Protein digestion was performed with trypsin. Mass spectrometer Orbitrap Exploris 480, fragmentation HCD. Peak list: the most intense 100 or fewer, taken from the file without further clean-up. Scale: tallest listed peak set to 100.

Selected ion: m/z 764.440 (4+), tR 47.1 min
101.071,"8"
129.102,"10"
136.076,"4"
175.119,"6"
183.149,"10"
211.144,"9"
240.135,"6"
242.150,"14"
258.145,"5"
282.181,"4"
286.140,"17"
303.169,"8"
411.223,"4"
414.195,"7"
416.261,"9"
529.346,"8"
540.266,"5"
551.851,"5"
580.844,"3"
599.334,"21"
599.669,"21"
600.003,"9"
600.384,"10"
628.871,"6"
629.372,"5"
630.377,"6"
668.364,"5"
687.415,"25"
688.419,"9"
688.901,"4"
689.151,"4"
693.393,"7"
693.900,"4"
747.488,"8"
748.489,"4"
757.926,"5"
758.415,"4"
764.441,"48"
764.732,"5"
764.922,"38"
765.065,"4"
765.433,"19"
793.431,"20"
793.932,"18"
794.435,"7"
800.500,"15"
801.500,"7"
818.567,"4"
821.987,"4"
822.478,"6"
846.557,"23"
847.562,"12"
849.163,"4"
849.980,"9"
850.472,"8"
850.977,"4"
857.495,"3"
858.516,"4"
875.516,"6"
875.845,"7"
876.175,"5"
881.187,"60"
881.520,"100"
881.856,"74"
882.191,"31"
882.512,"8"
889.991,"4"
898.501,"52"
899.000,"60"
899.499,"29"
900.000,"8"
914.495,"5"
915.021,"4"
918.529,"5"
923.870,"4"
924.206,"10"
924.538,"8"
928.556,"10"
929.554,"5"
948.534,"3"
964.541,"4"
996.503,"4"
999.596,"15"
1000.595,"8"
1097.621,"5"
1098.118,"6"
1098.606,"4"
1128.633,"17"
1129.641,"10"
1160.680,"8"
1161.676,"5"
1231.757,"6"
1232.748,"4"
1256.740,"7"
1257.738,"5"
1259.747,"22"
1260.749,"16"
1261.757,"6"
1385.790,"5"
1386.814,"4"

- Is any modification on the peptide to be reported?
  No, none to report.

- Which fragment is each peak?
  175.119: y1 | 416.261: y3 | 529.346: y4 | 600.384: y5 | 687.415: y6 | 800.500: y7 | 928.556: y8 | 999.596: y9 | 1128.633: y10 | 1256.740: y11 | 628.871: y11^2+ | 1385.790: y12 | 693.393: y12^2+ | 793.431: y14^2+ | 849.980: y15^2+ | 898.501: y16^2+ | 599.334: y16^3+ | 881.187: y24^3+ | 923.870: y25^3+ | 286.140: b3 | 414.195: b4 | 1160.680: b11 | 580.844: b11^2+ | 1259.747: b12 | 630.377: b12^2+ | 889.991: y16-NH3^2+ | 258.145: a3 | 1231.757: a12 | 764.441: prec^4+ | 183.149: LP-CO internal | 211.144: LP internal | 242.150: IQ internal | 282.181: PLA internal | 411.223: PLAE internal | 540.266: PLAEE internal | 668.364: PLAEEK internal | 101.071: Imm-Q | 599.669: y16^3+ iso1 | 600.003: y16^3+ iso2 | 629.372: y11^2+ iso1 | 688.419: y6 iso1 | 693.900: y12^2+ iso1 | 793.932: y14^2+ iso1 | 794.435: y14^2+ iso2 | 801.500: y7 iso1 | 881.520: y24^3+ iso1 | 881.856: y24^3+ iso2 | 882.191: y24^3+ iso3 | 899.000: y16^2+ iso1 | 899.499: y16^2+ iso2 | 900.000: y16^2+ iso3 | 924.206: y25^3+ iso1 | 924.538: y25^3+ iso2 | 929.554: y8 iso1 | 1000.595: y9 iso1 | 1129.641: y10 iso1 | 1161.676: b11 iso1 | 1257.738: y11 iso1 | 1260.749: b12 iso1 | 1261.757: b12 iso2

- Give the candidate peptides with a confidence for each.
    GDIQPGIRLPLVPLAEEKEAQLSALLQR (confidence 0.99)

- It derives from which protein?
  4-hydroxy-tetrahydrodipicolinate synthase (dapA, B2UMF2), residues 262 to 289.